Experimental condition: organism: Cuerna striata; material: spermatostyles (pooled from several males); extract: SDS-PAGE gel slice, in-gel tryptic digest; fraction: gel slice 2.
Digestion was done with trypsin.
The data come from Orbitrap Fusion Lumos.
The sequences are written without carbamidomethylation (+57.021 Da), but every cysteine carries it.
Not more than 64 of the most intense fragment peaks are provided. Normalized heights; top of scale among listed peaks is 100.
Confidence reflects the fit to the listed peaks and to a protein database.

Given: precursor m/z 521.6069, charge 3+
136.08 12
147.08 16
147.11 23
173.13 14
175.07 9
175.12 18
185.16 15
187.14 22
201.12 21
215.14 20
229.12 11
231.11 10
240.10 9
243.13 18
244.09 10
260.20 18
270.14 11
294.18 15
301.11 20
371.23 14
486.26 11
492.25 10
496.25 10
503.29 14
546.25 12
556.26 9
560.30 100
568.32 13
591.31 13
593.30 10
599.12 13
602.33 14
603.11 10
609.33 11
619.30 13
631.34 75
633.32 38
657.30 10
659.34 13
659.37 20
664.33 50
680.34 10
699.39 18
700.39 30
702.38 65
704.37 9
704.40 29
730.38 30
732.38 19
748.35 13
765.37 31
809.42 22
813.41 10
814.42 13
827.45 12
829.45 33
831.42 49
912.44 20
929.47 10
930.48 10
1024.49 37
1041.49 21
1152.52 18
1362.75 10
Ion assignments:
147.11	y1
201.12	a2
229.12	b2
244.09	int. AGD
260.20	y2
301.11	int. GDQ
371.23	y3-NH3
486.26	b4
503.29	y4
560.30	y5
631.34	y6
633.32	b5
659.34	y12-NH3++
702.38	y7
704.40	a6
732.38	b6
813.41	y8-H2O
831.42	y8
930.48	y9
ID: IDKEFVEAAGDQLK
Confidence in the match: 99%
PTMs: none; Formula: C69H111N17O24; Calculated mass: 1561.7988 Da; Intensity explained: 43%; Backbone bonds with an ion: 10 of 13; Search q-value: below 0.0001; Residues whose order the peaks leave open: I1-D2, K3-E4, D11-Q12